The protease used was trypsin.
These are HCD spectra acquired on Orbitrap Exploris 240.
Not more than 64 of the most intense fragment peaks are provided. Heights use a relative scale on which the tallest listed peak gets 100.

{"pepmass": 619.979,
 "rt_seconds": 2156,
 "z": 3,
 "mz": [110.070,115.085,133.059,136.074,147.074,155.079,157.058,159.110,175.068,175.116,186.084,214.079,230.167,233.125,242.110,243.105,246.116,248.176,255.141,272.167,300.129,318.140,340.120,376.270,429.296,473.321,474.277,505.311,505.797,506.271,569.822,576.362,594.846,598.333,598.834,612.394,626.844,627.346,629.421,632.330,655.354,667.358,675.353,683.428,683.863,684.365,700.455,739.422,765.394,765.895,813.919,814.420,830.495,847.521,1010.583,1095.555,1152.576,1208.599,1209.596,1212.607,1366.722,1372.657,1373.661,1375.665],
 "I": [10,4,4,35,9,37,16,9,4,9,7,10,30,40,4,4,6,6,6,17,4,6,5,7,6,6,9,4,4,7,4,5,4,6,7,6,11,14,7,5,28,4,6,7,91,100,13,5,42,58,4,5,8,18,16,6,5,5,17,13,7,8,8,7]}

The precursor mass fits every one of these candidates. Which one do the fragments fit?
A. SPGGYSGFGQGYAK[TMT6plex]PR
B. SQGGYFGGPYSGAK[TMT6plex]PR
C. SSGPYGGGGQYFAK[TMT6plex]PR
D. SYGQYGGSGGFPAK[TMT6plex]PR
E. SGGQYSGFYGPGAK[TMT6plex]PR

The answer is C.

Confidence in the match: 99%
What each peak is: y11 2+ M+1 = 684.365, y11 2+ = 683.863, y12 2+ M+1 = 765.895, y12 2+ = 765.394, internal-GP = 155.079, immonium Y = 136.074, whole tag = 230.167, y10 2+ = 655.354, y5 = 847.521, y2 = 272.167, b2-H2O = 157.058, y6 = 1010.583, y9 2+ M+1 = 627.346, y4 = 700.455, y9 2+ = 626.844, b3-H2O = 214.079, a2 = 147.074, y1 = 175.116, y5-NH3 = 830.495, y11 = 1366.722, y3 = 629.421, y8 2+ M+1 = 598.834, internal-GQ = 186.084, y4-NH3 = 683.428, internal-AK[TMT6plex] = 429.296, y8 2+ = 598.333, y11-NH3 2+ = 675.353, y3-NH3 = 612.394, internal-GPY = 318.140, y2-NH3 = 255.141, internal-YFAK[TMT6plex] = 739.422, internal-FAK[TMT6plex] = 576.362, y13 2+ M+1 = 814.420, internal-GGQ = 243.105, y6 2+ = 505.797, internal-SGP = 242.110, b2 = 175.068, y7 2+ = 569.822, y13 2+ = 813.919